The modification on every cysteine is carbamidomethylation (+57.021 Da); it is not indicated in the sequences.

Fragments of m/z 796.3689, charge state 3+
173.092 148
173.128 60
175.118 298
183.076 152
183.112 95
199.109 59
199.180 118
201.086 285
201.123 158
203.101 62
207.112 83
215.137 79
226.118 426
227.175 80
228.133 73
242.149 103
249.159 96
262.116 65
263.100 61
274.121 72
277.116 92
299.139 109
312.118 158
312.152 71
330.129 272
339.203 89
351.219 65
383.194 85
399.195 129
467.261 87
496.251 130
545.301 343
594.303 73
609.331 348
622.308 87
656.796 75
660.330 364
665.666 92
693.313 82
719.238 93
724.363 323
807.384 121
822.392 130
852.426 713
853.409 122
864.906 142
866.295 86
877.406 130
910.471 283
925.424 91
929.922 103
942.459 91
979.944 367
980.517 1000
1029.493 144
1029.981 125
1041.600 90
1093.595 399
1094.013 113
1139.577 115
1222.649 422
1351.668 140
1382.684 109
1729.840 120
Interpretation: EAEVTEDDFEEIKQDISSFR
Reliability: 0.99
Chemical formula: C102H155N25O41 | Calculated monoisotopic mass: 2386.0812 Da | Intensity explained: 56% | Bonds covered: 14 of 19 | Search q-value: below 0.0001 | Species: Mytilus edulis | Observed mass: 2386.085 Da | Residues whose order the peaks leave open: E1-A2, T5-E6, D8-F9, S17-F19
Fragment ions: [(173.092, "a2"), (173.128, "internal-VT-28"), (175.118, "y1"), (183.076, "b2-18"), (183.112, "internal-VT-18"), (201.086, "b2"), (201.123, "internal-VT"), (263.100, "internal-DF"), (277.116, "internal-FE"), (312.118, "b3-18"), (330.129, "b3"), (496.251, "y4"), (609.331, "y5"), (724.363, "y6"), (807.384, "y13^2"), (852.426, "y7"), (864.906, "y14^2"), (979.944, "y16^2"), (980.517, "y8"), (1029.493, "y17^2"), (1093.595, "y9"), (1094.013, "y18^2"), (1222.649, "y10"), (1351.668, "y11")]

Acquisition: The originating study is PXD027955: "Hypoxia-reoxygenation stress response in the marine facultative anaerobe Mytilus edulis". Biological source: Mytilus edulis. Conditions of this sample: material: digestive gland mitochondria; extract: phosphoprotein enrichment; treatment: hypoxia-reoxygenation (10 min anoxia, 15 min reoxygenation). Proteolysis: trypsin. Instrument: Q Exactive.